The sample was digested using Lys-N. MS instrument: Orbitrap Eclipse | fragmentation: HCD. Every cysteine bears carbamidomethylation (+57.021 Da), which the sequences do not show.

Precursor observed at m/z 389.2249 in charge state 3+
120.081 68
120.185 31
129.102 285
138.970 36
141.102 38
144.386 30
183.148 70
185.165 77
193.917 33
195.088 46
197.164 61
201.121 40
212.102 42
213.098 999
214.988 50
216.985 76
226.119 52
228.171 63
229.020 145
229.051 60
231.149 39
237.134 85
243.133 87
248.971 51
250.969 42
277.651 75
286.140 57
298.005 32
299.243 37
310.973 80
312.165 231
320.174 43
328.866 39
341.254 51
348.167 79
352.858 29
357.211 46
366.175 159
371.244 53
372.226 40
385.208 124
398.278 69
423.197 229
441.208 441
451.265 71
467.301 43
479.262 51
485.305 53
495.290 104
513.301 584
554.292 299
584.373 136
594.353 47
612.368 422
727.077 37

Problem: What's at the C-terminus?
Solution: Glycine [G].

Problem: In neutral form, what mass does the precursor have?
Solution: Neutral mass: 1164.653 Da; formula: (m/z − 1.00728) × 3.

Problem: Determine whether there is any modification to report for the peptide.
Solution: No, nothing to report.

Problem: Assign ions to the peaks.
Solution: 195.088 y2-H2O, 212.102 y4-H2O^2, 213.098 y2, 228.171 b2, 237.134 int VH, 243.133 int IE, 277.651 y5^2, 286.140 int LGD, 312.165 y3, 341.254 b3, 348.167 int EVH-H2O, 366.175 int EVH, 385.208 int VLGD, 398.278 b4, 423.197 y4-H2O, 441.208 y4, 479.262 int IEVH, 485.305 a5, 495.290 b5-H2O, 513.301 b5, 554.292 y5, 584.373 a6, 594.353 b6-H2O, 612.368 b6

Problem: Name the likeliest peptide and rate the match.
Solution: KVLGDVIEVHG
Certainty: almost certain

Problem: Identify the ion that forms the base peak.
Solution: The ion at m/z 213.098 is y2, corresponding to the last 2 residues (HG), charge 1+.

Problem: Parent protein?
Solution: Alpha-crystallin B chain (CRYAB, P02511), residues 92 to 102.